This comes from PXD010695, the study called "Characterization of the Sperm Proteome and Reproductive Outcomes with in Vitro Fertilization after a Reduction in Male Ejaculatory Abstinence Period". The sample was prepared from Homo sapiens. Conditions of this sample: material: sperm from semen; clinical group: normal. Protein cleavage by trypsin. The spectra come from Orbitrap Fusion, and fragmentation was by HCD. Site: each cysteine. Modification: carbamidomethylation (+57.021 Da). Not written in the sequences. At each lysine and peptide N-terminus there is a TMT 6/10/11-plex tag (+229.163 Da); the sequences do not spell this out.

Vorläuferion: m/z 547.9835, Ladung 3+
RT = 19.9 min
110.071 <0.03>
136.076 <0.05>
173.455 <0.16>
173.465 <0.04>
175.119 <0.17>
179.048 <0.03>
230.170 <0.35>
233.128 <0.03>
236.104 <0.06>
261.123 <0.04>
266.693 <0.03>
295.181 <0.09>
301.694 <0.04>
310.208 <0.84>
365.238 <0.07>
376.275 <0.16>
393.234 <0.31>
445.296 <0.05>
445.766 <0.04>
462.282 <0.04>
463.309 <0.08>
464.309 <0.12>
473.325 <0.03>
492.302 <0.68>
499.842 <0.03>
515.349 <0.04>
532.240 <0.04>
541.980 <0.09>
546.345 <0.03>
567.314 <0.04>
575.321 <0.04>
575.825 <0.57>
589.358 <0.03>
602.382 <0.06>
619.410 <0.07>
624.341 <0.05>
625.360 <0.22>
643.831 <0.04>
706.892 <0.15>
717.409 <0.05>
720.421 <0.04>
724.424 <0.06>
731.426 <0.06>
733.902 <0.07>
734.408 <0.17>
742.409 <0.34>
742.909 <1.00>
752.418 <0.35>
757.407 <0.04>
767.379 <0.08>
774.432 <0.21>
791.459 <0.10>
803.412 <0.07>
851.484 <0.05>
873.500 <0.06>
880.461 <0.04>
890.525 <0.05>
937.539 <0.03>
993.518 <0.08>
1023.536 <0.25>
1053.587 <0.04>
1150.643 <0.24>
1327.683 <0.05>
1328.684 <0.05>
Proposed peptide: YVPYVGDSKR
Confidence in the match: confident
PTMs: only the fixed ones; Precursor error: -0.3 ppm; Explained intensity: 63%; Protein: Inositol-3-phosphate synthase 1 (ISYNA1, Q9NPH2); Organism: Homo sapiens
Peak assignments:
175.119	y1
266.693	y2++
619.410	y3
310.208	y3++
791.459	y5
890.525	y6
445.766	y6++
1053.587	y7
1150.643	y8
575.825	y8++
625.360	y9++
393.234	b1
492.302	b2
589.358	b3
752.418	b4
851.484	b5
1023.536	b7
515.349	y2-NH3
602.382	y3-NH3
301.694	y3-NH3++
717.409	y4-NH3
774.432	y5-NH3
873.500	y6-NH3
567.314	y8-NH3++
365.238	a1
464.309	a2
724.424	a4
541.980	precursor-H2O+++
233.128	internal-PY-CO
261.123	internal-PY
445.296	internal-SK
532.240	internal-PYVGD
136.076	Imm-Y
230.170	cleaved tag